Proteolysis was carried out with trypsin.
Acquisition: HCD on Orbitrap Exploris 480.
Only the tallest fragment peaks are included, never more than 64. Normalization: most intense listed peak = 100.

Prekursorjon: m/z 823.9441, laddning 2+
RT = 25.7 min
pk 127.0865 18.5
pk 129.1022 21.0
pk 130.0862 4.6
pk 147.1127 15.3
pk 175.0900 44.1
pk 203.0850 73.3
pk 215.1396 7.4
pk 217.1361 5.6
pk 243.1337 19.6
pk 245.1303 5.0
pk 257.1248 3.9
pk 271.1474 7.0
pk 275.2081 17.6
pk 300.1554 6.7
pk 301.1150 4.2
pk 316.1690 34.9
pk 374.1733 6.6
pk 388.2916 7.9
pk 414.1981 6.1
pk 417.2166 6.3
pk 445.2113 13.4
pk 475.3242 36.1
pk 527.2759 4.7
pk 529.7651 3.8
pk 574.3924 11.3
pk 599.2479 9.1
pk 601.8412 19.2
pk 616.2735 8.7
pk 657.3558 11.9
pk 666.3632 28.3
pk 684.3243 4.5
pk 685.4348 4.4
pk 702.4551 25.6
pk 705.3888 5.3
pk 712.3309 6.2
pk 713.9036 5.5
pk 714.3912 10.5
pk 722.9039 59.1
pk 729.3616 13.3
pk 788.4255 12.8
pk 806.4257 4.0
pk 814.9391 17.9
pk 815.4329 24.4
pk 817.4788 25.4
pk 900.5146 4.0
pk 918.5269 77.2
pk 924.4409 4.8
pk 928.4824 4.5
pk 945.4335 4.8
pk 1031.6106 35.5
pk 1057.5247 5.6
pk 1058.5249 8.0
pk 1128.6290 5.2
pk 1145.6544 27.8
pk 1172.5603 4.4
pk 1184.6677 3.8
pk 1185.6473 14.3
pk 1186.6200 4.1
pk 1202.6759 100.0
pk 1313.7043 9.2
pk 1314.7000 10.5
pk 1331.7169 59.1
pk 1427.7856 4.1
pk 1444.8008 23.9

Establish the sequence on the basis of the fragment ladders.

The precursor at m/z 823.9441, charge 2+, has a neutral mass of 1645.874 Da.

With water plus a proton (19.018) as the starting point, the y ladder from the C-terminus reads:
y1 147.1127: +128.0949 = K
y2 275.2081: +128.0954 = K
y3 388.2916: +113.0835 = L/I
y4 475.3242: +87.0326 = S
y5 574.3924: +99.0682 = V
y6 702.4551: +128.0627 = Q
y7 817.4788: +115.0237 = D
y8 918.5269: +101.0481 = T
y9 1031.6106: +113.0837 = L/I
y10 1145.6544: +114.0438 = N
y11 1202.6759: +57.0215 = G
y12 1331.7169: +129.0410 = E
y13 1444.8008: +113.0839 = L/I
What remains between the final y ion and the whole peptide (MH+)? 202.08 = tentatively A + M, or C + V, or T + T, order unknown

The b-ion series, read from the N-terminus, with a start of 1.007 (one proton):
b2 203.0850: +202.0777 = tentatively A + M, or C + V, or D + S, or T + T, order unknown
b3 316.1690: +113.0840 = L/I
b4 445.2113: +129.0423 = E
b6 616.2735: +171.0622 = tentatively G + N, order unknown
b7 729.3616: +113.0881 = L/I
b9 945.4335: +216.0719 = tentatively D + T, or E + S, order unknown
b11 1172.5603: +227.1268 = tentatively A + R, or L/I + N, or Q + V, order unknown

So far the sequence reads {202.0777}LEGNLTDQVSLKK, with masses in place of the unread parts. L stands for leucine or isoleucine, which have the same mass.

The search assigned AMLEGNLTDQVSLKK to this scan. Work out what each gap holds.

- AM: calculated 202.078, observed 202.0777
Its calculated mass is 1645.871 Da, and the precursor gives 1645.874.

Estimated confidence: 99%
Labelled peaks:
y1-18 129.1022
y1-17 130.0862
y1 147.1127
a2 175.0900
b2 203.0850
int(LT) 215.1396
int(ML-28) 217.1361
int(LE) 243.1337
int(ML) 245.1303
y2 275.2081
int(LEG) 300.1554
int(EGN) 301.1150
b3 316.1690
int(MLE) 374.1733
y3 388.2916
int(LEGN) 414.1981
a4 417.2166
b4 445.2113
y4 475.3242
y5 574.3924
b6-17 599.2479
y11(2+) 601.8412
b6 616.2735
y12-18(2+) 657.3558
y12(2+) 666.3632
y6 702.4551
b7-17 712.3309
y13-18(2+) 713.9036
y13-17(2+) 714.3912
y13(2+) 722.9039
b7 729.3616
y14(2+) 788.4255
precursor-18(2+) 814.9391
precursor-17(2+) 815.4329
y7 817.4788
y8-18 900.5146
y8 918.5269
b9 945.4335
y9 1031.6106
y10-17 1128.6290
y10 1145.6544
b11 1172.5603
y11-18 1184.6677
y11-17 1185.6473
y11 1202.6759
y12-18 1313.7043
y12-17 1314.7000
y12 1331.7169
y13-17 1427.7856
y13 1444.8008